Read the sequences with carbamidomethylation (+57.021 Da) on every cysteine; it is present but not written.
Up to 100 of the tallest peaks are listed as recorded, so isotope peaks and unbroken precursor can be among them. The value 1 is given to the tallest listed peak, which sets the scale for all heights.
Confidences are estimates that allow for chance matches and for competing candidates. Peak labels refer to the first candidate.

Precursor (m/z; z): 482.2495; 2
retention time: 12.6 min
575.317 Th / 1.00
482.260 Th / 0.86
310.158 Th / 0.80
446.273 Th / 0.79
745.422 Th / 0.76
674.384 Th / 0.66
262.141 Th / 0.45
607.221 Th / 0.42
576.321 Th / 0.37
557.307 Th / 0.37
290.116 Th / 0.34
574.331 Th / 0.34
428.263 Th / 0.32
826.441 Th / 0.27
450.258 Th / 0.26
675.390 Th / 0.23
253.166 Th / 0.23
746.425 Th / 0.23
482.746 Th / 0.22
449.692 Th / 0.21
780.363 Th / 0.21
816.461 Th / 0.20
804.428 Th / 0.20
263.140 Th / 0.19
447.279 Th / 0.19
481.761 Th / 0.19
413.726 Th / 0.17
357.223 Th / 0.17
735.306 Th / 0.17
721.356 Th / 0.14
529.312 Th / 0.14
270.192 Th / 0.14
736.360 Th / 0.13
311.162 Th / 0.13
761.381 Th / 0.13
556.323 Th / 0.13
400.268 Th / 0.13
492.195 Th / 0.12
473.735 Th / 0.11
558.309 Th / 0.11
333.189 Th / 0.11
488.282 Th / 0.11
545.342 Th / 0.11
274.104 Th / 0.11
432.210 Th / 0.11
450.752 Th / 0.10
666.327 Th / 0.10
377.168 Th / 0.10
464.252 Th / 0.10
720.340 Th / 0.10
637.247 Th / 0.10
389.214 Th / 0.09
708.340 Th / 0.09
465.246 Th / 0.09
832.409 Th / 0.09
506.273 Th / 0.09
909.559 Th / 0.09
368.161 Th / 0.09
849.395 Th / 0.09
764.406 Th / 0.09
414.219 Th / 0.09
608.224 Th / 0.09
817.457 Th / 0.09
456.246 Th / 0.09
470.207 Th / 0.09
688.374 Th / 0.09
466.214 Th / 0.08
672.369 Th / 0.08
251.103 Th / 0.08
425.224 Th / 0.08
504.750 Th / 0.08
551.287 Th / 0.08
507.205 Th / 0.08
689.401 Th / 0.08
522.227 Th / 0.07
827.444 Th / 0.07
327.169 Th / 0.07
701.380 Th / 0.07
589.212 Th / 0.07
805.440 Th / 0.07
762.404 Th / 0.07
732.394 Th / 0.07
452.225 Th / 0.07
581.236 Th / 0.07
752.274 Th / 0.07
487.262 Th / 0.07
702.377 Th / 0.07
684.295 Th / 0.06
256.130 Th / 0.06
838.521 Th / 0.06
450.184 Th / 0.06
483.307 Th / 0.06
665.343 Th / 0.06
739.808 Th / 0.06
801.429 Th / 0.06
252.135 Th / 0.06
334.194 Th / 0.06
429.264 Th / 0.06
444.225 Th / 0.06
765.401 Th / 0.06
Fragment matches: 389.214 y3 +VDR, 488.282 y4 +V, 575.317 y5 +S, 674.384 y6 +V, 745.422 y7 +A, 816.461 y8 +A, 290.116 b3 +M[+15.9949]AA, 557.307 y5-H2O, 473.735 prec-NH3^2+, 558.309 y5-H2O isotope, 576.321 y5 isotope, 675.390 y6 isotope, 746.425 y7 isotope
Peptide call: M[+15.9949]AAVSVVDR
Certainty: 0.99
Runners-up: none
PTMs: oxidation on M1; Molecular formula: C39H70N12O14S; Precursor mass error: -1.1 ppm; Matched intensity: 27%; Bonds covered: 6 of 8; Neutral mass: 962.484 Da; Order taken from the database: V7-R9

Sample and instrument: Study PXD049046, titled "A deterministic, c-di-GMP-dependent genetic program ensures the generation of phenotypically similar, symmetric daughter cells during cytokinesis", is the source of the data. Organism of origin: Myxococcus xanthus. The sample: material: cells; treatment: biotin 100 µM and cephalexin 35 µg/ml; time: 4 h; medium: 1% CTT liquid medium; extract: streptavidin enrichment of biotinylated proteins, on-bead tryptic digest. Enzymatic digestion was performed using trypsin. Instrument: Orbitrap Exploris 480; fragmentation: HCD.